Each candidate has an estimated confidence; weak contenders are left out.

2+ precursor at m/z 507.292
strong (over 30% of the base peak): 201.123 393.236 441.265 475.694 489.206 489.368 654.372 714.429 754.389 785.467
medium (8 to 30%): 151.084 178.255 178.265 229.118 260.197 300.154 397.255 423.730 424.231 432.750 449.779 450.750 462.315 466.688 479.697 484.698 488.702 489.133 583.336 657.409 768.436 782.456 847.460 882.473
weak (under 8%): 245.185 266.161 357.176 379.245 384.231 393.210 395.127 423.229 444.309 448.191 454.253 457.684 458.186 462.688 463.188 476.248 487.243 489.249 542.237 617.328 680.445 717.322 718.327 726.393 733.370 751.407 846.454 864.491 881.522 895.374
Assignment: DIAGFIHKI
Match confidence: very strong
Other candidates: -
Modified residues: none
Cleavages seen: 6 of 8
Species: Homo sapiens
Measured neutral mass: 1012.569 Da
Peak assignments:
y_2: 260.197
y_3: 397.255
y_5: 657.409
y_6: 714.429
y_7: 785.467
y_7++: 393.236
y_8++: 449.779
b_2: 229.118
b_3: 300.154
b_4: 357.176
b_6: 617.328
b_7: 754.389
y_3-H2O: 379.245
y_7-NH3: 768.436
y_8-NH3: 881.522
y_8-NH3++: 441.265
a_2: 201.123
a_7: 726.393
internal-HK: 266.161

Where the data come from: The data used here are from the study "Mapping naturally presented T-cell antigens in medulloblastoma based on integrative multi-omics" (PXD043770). The specimen is from Homo sapiens. The sample: material: brain tumor tissue; clinical group: medulloblastoma; extract: HLA class I immunoprecipitation (W6/32). The analysis was done without digesting the sample with a protease. Tandem mass spectra were obtained on Orbitrap Fusion Lumos by means of CID fragmentation.